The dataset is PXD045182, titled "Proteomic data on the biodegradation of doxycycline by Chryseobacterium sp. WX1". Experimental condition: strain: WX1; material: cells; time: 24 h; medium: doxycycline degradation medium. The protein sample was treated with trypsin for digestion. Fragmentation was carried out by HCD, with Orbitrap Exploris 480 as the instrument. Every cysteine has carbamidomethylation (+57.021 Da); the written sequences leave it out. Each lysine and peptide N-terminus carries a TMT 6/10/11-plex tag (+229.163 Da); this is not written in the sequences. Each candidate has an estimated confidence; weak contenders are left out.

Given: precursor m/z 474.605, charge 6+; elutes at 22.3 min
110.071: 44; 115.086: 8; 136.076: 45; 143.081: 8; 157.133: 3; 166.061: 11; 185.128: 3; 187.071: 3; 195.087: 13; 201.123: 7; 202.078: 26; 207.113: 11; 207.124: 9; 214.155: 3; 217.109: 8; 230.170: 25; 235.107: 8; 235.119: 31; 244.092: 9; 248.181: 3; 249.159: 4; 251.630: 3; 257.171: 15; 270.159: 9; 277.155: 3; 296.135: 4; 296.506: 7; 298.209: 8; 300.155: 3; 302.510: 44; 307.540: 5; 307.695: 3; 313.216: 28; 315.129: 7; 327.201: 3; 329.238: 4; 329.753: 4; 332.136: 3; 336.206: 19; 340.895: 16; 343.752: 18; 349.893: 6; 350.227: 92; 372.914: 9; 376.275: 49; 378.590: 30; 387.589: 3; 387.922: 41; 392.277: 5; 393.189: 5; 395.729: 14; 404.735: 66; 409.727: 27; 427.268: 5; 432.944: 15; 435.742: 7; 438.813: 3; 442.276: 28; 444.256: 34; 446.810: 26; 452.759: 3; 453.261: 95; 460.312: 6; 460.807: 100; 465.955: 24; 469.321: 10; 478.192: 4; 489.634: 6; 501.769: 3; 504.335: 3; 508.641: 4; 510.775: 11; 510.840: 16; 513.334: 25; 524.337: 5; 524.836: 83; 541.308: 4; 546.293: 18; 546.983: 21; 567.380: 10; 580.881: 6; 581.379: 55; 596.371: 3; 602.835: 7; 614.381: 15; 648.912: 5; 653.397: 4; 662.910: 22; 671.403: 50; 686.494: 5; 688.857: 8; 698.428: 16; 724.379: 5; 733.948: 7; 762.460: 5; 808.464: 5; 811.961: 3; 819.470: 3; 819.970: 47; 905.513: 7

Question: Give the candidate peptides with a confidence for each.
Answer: VKPHQIYAAGDLADPHGTHK
How sure: high, 99%
Other contenders: none

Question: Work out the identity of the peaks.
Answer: 110.071: Imm-H | 115.086: AA-CO internal | 136.076: Imm-Y | 143.081: AA internal | 157.133: LA-CO internal | 185.128: LA internal | 187.071: AD internal | 195.087: HG internal | 207.113: YA-CO internal | 207.124: PH-CO internal | 230.170: whole tag | 235.107: YA internal | 235.119: PH internal | 244.092: AGD internal | 249.159: IY-CO internal | 257.171: y2++ | 270.159: y5+++ | 277.155: IY internal | 296.135: HGT internal | 300.155: DLA internal | 302.510: y6+++ | 307.540: b4+++ | 307.695: y3++ | 315.129: AAGD internal | 327.201: y4-H2O++ | 329.238: b1 | 336.206: y4++ | 343.752: b2++ | 350.227: b5+++ | 376.275: y1 | 387.922: b6+++ | 392.277: b3++ | 393.189: PHGT internal | 395.729: y5-H2O++ | 404.735: y5++ | 442.276: b7+++ | 444.256: y6-H2O++ | 453.261: y6++ | 460.807: b4++ | 465.955: b8+++ | 489.634: b9+++ | 501.769: y7-H2O++ | 508.641: b10+++ | 510.775: y7++ | 513.334: y2 | 524.836: b5++ | 546.293: y8++ | 546.983: b11+++ | 581.379: b6++ | 596.371: y3-H2O | 602.835: y9++ | 614.381: y3 | 653.397: y4-H2O | 662.910: b7++ | 671.403: y4 | 686.494: b2 | 688.857: y11++ | 698.428: b8++ | 724.379: y12++ | 733.948: b9++ | 762.460: b10++ | 808.464: y5 | 819.970: b11++ | 905.513: y6

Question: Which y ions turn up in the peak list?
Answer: y1, y2, y3, y4, y5, y6, y7, y8, y9, y11 and y12.